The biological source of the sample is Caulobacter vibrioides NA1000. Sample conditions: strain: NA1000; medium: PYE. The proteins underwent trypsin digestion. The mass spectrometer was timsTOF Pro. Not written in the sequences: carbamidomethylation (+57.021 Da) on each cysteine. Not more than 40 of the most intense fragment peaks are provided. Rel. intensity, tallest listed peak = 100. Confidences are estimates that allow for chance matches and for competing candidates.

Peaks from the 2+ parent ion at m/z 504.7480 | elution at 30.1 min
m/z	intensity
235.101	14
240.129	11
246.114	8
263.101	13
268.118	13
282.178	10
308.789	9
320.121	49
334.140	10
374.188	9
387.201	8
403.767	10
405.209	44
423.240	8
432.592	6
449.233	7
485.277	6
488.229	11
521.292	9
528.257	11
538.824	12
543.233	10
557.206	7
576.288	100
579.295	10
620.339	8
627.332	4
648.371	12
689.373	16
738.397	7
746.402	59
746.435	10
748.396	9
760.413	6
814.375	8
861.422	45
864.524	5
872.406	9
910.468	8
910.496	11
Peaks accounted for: y5 at 576.29 | y6 +L at 689.37 | y7 +G at 746.40 | y8 +D at 861.42 | b2 +FD at 263.10 | b3 +G at 320.12 | y4-NH3 at 488.23
Putative IDs:
1. FDGLAGCLR - high, 99%
Modified residues: only the fixed ones
Molecular formula: C43H69N13O13S
Monoisotopic mass: 1007.4859 Da
Precursor error: -4.4 ppm
Bond coverage: 4 of 8
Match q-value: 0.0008
From protein: DNA (cytosine-5-)-methyltransferase (CCNA_03741, A0A0H3CFS9)
Position in protein: 283-291
Organism: Caulobacter vibrioides
Observed mass: 1007.481 Da
Residues the ladder does not order: A5-R9